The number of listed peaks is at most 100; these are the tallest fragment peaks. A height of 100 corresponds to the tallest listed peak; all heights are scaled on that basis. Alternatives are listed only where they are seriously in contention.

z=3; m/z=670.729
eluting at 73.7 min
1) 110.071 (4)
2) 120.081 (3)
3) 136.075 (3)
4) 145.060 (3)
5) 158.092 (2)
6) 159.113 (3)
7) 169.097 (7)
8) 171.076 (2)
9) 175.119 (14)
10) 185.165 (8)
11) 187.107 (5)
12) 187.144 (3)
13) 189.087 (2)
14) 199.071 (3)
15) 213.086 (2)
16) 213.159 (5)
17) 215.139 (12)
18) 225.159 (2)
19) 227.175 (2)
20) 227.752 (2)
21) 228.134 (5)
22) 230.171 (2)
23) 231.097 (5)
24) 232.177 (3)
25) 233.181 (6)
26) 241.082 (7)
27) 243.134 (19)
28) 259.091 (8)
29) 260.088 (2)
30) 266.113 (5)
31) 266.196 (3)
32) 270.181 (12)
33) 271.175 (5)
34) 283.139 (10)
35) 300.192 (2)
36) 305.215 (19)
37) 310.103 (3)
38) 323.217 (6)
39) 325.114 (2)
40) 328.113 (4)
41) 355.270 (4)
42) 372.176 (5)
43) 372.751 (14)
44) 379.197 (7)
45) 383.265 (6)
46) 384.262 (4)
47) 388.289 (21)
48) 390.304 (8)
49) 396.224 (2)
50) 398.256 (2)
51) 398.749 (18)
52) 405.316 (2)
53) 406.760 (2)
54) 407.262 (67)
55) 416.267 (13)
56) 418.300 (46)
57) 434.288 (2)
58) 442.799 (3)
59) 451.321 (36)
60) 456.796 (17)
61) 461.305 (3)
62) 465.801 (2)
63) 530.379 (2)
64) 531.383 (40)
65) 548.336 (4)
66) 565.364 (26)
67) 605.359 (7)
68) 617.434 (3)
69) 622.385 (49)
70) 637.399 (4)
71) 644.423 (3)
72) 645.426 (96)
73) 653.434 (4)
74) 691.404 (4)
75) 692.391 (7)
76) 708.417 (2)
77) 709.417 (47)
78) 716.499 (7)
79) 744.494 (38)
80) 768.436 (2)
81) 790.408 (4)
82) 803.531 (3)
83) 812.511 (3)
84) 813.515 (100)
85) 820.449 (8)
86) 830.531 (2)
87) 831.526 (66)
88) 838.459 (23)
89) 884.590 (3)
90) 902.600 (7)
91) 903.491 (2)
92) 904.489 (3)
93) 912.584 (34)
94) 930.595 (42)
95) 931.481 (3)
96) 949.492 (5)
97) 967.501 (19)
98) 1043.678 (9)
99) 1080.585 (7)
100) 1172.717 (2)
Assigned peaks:
y1 +K[TMTpro]	451.321
y2 +N	565.364
y3 +G	622.385
y4 +S	709.417
y5 +E	838.459
y6 +E	967.501
y7 +I	1080.585
b1 +[TMTpro]-I	418.300
b2 +L	531.383
b3 +N	645.426
b4 +V	744.494
b5 +S	831.526
b6 +V	930.595
b7 +I	1043.678
b8 +E	1172.717
y2-NH3	548.336
y3-NH3	605.359
y4-H2O	691.404
y4-NH3	692.391
y5-H2O	820.449
y6-H2O	949.492
b5-H2O	813.515
b6-H2O	912.584
a1	390.304
a3	617.434
a4	716.499
a5	803.531
a6	902.600
internal SG	145.060
internal VS-CO	159.113
internal VS-H2O	169.097
internal VI-CO	185.165
internal VS	187.107
internal VI	213.159
internal IE-CO	215.139
internal LN	228.134
internal EE-CO	231.097
internal EE-H2O	241.082
internal IE	243.134
internal EE	259.091
internal SVI	300.192
internal IEE	372.176
tag ion	305.215
Peptide: [TMTpro]-ILNVSVIEESGNK[TMTpro]
Confidence in the match: near certain, 99%
PTMs: a TMTpro tag on the N-terminus and a TMTpro tag on K13
Chemical formula: C76[13C]14H154N18[15N]4O28
Monoisotopic mass: 2009.1654 Da
Intensity explained: 72%
Bonds covered: 12 of 12
Protein match: Protein ITPRID2 (ITPRID2, P28290)
Taxon: Homo sapiens
Precursor neutral mass: 2009.165 Da
Order not fixed by the main ion series: none

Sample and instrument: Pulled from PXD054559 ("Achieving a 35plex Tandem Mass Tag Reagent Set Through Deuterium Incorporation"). The sample originates from Homo sapiens. Conditions of this sample: material: cells. The peptides result from digestion with trypsin. Fragmentation was carried out by HCD.